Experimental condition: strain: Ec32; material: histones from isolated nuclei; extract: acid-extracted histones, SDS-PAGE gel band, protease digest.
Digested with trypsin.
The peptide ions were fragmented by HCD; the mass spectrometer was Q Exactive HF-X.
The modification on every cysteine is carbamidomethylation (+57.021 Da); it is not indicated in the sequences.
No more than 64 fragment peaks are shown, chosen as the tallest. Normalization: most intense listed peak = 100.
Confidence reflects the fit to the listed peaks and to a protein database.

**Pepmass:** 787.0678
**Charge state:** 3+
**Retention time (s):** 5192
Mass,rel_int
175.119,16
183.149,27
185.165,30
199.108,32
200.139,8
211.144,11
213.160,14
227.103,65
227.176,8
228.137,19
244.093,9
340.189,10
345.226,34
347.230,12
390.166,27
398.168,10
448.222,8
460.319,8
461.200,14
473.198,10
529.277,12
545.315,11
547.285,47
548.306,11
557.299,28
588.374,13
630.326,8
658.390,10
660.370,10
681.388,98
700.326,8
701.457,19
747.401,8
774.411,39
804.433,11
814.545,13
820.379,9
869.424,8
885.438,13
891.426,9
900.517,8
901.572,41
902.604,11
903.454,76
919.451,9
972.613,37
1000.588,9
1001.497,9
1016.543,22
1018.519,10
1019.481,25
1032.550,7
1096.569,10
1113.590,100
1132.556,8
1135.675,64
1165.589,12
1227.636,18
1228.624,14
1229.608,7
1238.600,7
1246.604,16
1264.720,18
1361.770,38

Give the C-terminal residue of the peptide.
The residue is arginine (R).

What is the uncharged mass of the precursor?
2358.182 Da. Working: subtract the proton mass 1.00728 from the m/z, then multiply by 3.

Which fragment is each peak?
175.119 → y1 +R
345.226 → y3 +GL
660.370 → y6 +LSD
774.411 → y7 +N
903.454 → y8 +E
1016.543 → y9 +I
1113.590 → y10 +P
557.299 → y10^2
1227.636 → y11 +N
448.222 → b5
547.285 → b6 +V
820.379 → b9 +TGD
891.426 → b10 +A
1019.481 → b11 +Q
1132.556 → b12 +L
1246.604 → b13 +N
885.438 → y8-H2O
1096.569 → y10-NH3
529.277 → b6-H2O
630.326 → b7-H2O
244.093 → internal GDA
340.189 → internal PIE

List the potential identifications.
VGSFGVTGDAQLNPIENLSDGLR
ID confidence: confident, 99%

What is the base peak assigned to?
The peak at m/z 1113.590 comes from y10, that is, the last 10 residues (PIENLSDGLR), charge 1+.

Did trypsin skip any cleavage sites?
No, none.

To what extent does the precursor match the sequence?
Theoretical m/z 787.0678; mass error 0.0 ppm.

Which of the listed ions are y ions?
y1, y3, y6, y7, y8, y9, y10 and y11.